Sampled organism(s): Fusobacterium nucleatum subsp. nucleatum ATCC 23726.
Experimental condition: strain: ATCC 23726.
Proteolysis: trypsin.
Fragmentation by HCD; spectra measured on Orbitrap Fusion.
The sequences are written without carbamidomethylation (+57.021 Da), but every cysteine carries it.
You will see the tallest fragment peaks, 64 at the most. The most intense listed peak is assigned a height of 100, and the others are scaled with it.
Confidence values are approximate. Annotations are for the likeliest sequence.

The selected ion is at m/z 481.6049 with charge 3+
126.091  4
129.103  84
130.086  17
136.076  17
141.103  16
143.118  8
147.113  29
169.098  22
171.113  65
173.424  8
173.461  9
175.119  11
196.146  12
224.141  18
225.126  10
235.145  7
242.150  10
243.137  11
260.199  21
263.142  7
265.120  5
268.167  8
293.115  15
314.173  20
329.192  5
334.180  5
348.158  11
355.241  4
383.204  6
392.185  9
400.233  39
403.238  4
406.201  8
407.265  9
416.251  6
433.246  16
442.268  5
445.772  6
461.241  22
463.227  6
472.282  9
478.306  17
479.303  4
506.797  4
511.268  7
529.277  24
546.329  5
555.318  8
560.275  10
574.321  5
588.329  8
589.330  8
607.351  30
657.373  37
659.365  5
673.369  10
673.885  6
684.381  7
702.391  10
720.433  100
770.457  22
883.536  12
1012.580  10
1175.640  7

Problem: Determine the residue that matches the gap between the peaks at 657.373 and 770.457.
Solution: The spacing comes out at 113.084. That corresponds to leucine or isoleucine (L/I), residue mass 113.084.

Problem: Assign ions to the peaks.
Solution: 136.08 [imm(Y)], 141.10 [a2], 169.10 [b2], 175.12 [y1], 268.17 [b3], 329.19 [y5 2+], 334.18 [internal-AVY], 383.20 [y3-NH3], 392.19 [internal-VYE], 400.23 [y3], 406.20 [internal-YEL], 442.27 [y7 2+], 506.80 [y8 2+], 511.27 [y4-H2O], 529.28 [y4], 560.28 [b5], 588.33 [y9 2+], 657.37 [y5], 770.46 [y6], 883.54 [y7], 1012.58 [y8], 1175.64 [y9]

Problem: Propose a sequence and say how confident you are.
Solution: PAVYELLKEPQR [99%]

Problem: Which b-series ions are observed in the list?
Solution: b2, b3 and b5.